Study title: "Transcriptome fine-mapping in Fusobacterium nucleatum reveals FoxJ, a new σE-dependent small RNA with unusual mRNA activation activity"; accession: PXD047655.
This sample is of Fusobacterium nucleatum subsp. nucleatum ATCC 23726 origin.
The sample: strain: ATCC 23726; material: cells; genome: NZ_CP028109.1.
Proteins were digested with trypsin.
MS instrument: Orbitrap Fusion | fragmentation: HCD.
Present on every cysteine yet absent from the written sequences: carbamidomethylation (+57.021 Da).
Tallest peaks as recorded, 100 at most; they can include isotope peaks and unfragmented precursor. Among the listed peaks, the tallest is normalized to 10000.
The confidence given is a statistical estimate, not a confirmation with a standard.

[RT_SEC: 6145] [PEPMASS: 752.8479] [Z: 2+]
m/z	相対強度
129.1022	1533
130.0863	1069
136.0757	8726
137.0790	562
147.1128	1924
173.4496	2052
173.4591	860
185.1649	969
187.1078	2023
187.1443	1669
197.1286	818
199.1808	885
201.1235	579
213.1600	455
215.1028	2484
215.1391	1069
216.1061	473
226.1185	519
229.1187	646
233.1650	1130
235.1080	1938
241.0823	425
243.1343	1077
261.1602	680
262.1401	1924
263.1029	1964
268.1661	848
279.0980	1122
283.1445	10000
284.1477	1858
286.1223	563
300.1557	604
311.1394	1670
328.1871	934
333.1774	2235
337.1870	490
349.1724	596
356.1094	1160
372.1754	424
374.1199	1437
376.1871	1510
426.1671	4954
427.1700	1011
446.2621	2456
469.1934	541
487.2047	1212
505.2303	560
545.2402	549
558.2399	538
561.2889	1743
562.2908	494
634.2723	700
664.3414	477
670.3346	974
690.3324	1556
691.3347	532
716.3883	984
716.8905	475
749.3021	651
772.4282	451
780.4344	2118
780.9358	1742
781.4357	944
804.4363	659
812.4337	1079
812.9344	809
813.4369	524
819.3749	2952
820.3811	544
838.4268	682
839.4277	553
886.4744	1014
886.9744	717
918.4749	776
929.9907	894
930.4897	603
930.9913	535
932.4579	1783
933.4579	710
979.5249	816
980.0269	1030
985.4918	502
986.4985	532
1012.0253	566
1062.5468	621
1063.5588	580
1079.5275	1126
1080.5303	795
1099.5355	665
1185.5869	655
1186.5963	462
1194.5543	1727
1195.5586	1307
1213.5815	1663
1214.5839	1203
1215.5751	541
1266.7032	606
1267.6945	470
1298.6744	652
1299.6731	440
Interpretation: FYDFIEEDLADK
Confidence: almost certain
Mass error: +2.9 ppm | Share of listed intensity explained: 60% | Cleavages seen: 10 of 11 | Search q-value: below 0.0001 | Measured neutral mass: 1503.681 Da
Assigned peaks: 129.10 = y1-18, 130.09 = y1-17, 136.08 = immonium Y, 137.08 = immonium Y+i, 147.11 = y1, 201.12 = int DL-28, 215.14 = int IE-28, 229.12 = int DL, 233.17 = int FI-28, 235.11 = int DF-28, 243.13 = int IE, 261.16 = int FI, 262.14 = y2, 263.10 = int DF, 279.10 = int YD, 283.14 = a2, 284.15 = a2+i, 300.16 = int DLA, 311.14 = b2, 333.18 = y3, 356.11 = int EED-18, 372.18 = int IEE, 374.12 = int EED, 376.19 = int DFI, 426.17 = b3, 427.17 = b3+i, 446.26 = y4, 487.20 = int IEED, 505.23 = int DFIE, 561.29 = y5, 562.29 = y5+i, 690.33 = y6, 691.33 = y6+i, 819.37 = y7, 820.38 = y7+i, 932.46 = y8, 933.46 = y8+i, 1079.53 = y9, 1080.53 = y9+i, 1194.55 = y10, 1195.56 = y10+i